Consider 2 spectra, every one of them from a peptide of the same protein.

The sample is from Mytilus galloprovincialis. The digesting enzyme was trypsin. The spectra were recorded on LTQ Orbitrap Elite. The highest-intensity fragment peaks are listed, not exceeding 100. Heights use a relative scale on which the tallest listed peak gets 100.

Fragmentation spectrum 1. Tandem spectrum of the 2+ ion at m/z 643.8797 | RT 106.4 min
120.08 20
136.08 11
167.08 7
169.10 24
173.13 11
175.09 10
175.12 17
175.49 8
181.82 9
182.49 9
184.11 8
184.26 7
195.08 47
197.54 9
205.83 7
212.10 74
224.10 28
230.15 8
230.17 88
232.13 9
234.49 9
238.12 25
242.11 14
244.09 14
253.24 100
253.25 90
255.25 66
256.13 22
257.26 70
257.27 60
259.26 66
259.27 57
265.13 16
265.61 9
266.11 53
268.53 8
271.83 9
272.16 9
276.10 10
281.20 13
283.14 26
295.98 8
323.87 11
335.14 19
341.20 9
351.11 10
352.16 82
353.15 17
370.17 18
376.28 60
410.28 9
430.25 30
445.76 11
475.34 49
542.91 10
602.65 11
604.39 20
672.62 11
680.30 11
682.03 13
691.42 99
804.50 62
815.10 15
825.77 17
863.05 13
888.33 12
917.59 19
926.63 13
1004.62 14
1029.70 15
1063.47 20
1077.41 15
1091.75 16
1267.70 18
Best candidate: NPASIISEVK(tmt)
Certainty: 99%
Lower-ranked matches: none
Ions assigned: 376.28 y1, 475.34 y2, 604.39 y3, 691.42 y4, 804.50 y5, 917.59 y6, 1004.62 y7, 212.10 b2, 283.14 b3, 370.17 b4, 195.08 b2-NH3, 265.13 b3-H2O, 266.11 b3-NH3, 352.16 b4-H2O, 353.15 b4-NH3, 184.11 a2, 238.12 int PAS-H2O, 256.13 int PAS, 272.16 int ASI, 230.17 tag ion

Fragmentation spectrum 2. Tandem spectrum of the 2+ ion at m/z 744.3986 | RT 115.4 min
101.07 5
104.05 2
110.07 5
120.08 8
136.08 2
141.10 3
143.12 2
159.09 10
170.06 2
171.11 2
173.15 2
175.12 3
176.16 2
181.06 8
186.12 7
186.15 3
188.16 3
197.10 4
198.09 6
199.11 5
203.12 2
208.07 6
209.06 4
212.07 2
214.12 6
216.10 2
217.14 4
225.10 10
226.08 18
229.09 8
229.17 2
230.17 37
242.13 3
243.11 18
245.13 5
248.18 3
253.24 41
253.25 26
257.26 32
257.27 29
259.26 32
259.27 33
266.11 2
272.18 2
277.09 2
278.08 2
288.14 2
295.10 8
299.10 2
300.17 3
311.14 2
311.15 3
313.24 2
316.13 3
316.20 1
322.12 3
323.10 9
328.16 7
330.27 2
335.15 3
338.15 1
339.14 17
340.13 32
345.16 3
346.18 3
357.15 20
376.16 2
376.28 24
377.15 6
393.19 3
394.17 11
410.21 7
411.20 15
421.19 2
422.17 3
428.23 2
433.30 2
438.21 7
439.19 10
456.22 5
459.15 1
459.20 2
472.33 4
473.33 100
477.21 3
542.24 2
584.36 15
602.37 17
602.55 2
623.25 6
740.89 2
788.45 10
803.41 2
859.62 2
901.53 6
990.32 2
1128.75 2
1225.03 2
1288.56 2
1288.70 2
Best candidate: QNNVMLWEPK(tmt)
Certainty: 99%
Lower-ranked matches: none
Ions assigned: 376.28 y1, 473.33 y2, 602.37 y3, 788.45 y4, 901.53 y5, 243.11 b2, 357.15 b3, 456.22 b4, 584.36 y3-H2O, 225.10 b2-H2O, 226.08 b2-NH3, 339.14 b3-H2O, 340.13 b3-NH3, 438.21 b4-H2O, 439.19 b4-NH3, 101.07 a1, 428.23 a4, 328.16 int NNV, 345.16 int NVM, 459.20 int NNVM, 104.05 M immonium, 159.09 W immonium, 230.17 tag ion

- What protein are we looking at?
  VWFD domain-containing protein (MGAL_10B075027, A0A8B6DL53).